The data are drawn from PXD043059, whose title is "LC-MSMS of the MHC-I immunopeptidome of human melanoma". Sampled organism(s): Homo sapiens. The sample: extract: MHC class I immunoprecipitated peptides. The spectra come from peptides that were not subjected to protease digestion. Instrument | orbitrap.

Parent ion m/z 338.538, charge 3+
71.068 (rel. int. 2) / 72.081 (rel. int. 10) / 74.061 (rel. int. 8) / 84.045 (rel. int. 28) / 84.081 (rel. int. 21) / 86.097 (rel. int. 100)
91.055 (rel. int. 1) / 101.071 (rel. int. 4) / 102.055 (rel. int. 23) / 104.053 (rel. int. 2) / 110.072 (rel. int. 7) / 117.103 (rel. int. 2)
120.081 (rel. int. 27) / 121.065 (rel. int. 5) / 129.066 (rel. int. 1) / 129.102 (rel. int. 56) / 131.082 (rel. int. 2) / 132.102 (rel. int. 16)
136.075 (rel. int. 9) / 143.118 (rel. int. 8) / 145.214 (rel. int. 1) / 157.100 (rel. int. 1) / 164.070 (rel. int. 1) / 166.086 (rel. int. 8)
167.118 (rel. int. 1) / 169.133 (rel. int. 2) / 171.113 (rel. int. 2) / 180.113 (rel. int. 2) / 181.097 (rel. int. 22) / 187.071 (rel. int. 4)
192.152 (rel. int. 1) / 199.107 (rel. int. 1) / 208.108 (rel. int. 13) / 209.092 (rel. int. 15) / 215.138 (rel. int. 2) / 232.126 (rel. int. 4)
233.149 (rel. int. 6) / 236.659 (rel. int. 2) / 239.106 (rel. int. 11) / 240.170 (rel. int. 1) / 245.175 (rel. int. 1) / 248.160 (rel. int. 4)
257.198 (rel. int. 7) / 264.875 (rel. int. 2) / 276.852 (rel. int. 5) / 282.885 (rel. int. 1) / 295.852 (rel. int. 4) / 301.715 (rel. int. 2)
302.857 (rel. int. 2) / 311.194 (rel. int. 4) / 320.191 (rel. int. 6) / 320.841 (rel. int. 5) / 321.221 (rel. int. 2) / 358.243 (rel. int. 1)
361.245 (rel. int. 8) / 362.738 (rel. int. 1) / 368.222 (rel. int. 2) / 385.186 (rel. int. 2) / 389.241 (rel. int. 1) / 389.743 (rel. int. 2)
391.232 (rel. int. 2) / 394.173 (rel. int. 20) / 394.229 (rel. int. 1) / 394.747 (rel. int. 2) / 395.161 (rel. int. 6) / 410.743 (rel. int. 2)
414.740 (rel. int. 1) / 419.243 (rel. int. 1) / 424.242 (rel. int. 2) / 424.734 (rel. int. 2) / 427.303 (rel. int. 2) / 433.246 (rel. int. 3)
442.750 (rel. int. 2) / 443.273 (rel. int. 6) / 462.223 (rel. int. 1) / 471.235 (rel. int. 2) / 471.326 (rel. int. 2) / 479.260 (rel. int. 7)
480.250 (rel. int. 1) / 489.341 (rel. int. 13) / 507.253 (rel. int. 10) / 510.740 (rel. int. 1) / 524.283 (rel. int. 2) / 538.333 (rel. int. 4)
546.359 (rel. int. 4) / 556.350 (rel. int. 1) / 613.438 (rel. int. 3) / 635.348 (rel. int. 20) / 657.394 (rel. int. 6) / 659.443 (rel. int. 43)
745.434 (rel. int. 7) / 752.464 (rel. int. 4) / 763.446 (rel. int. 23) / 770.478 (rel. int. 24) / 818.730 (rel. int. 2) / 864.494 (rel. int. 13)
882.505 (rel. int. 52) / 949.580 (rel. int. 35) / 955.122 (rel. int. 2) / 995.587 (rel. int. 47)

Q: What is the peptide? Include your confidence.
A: QPEGLKKTL 99%

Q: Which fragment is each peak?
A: [(74.06, "imm(T)"), (84.05, "imm(E-H2O)"), (84.08, "imm(K-NH3)"), (86.10, "imm(L/I)"), (101.07, "a1"), (102.06, "imm(E)"), (132.10, "y1"), (143.12, "int GL-CO"), (171.11, "int GL"), (187.07, "int EG"), (208.11, "b2-H2O"), (209.09, "b2-NH3"), (215.14, "y2-H2O"), (233.15, "y2"), (236.66, "y4-NH3^2"), (245.18, "y4^2"), (257.20, "int KK"), (295.85, "y8^3"), (301.72, "y5^2"), (321.22, "y6-H2O^2"), (358.24, "int KKT"), (361.25, "y3"), (391.23, "b7^2"), (394.17, "b4-H2O"), (394.75, "y7^2"), (395.16, "b4-NH3"), (427.30, "int GLKK"), (433.25, "b8-NH3^2"), (443.27, "y8^2"), (471.33, "y4-H2O"), (489.34, "y4"), (507.25, "b5-H2O"), (635.35, "b6-H2O"), (659.44, "y6"), (763.45, "b7-H2O"), (770.48, "y7-H2O"), (864.49, "b8-H2O"), (882.51, "b8")]